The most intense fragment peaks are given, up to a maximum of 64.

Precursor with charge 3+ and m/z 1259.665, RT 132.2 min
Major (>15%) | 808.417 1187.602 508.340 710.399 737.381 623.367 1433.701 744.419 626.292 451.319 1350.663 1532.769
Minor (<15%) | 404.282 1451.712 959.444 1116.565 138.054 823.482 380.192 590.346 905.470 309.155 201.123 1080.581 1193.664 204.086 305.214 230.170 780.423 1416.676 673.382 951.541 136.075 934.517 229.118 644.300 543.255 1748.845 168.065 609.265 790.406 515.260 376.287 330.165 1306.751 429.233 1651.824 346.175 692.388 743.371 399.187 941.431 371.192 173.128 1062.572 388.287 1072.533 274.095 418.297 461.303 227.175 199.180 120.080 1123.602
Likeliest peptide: [TMTpro]-VGEM[Oxidation]APPNAYTVTDLVEYSIIIEQLSN[Deamidated]GK[TMTpro], 0.99
Modifications: a TMTpro tag on the N-terminus, oxidation on M4, deamidation on N27 and a TMTpro tag on K29
Calculated mass: 3775.9727 Da
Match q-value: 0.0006
From protein: Dolichyl-diphosphooligosaccharide--protein glycosyltransferase 48 kDa subunit (Ddost, O54734)
Position in protein: 301-329
Species: Mus musculus
Measured neutral mass: 3775.973 Da
Residues whose order the peaks leave open: P7-N8, V12-T13, D14-I20
Interpreted peaks:
y1 +K[TMTpro]	451.319
y2 +G	508.340
y3 +N[Deamidated]	623.367
y4 +S	710.399
y5 +L	823.482
y6 +Q	951.541
y7 +E	1080.581
y8 +I	1193.664
y9 +I	1306.751
b1 +[TMTpro]-V	404.282
b2 +G	461.303
b3 +E	590.346
b4 +M[Oxidation]	737.381
b5 +A	808.417
b6 +P	905.470
b8 +PN	1116.565
b9 +A	1187.602
b10 +Y	1350.663
b11 +T	1451.712
b13 +VT	1651.824
y4-H2O	692.388
y6-NH3	934.517
y7-H2O	1062.572
b4-CH4SO	673.382
b5-CH4SO	744.419
b5-H2O	790.406
b9-CH4SO	1123.602
b11-H2O	1433.701
b12-H2O	1532.769
b14-H2O	1748.845
a1	376.287
a5	780.423
internal-TV-CO	173.128
internal-II-CO	199.180
internal-TV	201.123
internal-II	227.175
internal-DL	229.118
internal-PPN	309.155
internal-TDL	330.165
internal-IEQ	371.192
internal-APPN	380.192
internal-VTDL	429.233
internal-PPNAY	543.255
internal-PPNAYT	644.300
imm(Y)	136.075
cleaved tag	305.214

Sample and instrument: Taxonomy: Mus musculus. Experimental condition: material: chondrocytes; extract: total protein (unenriched); fraction: 02. Proteins were proteolysed with trypsin. Acquisition was done on Orbitrap Fusion Lumos.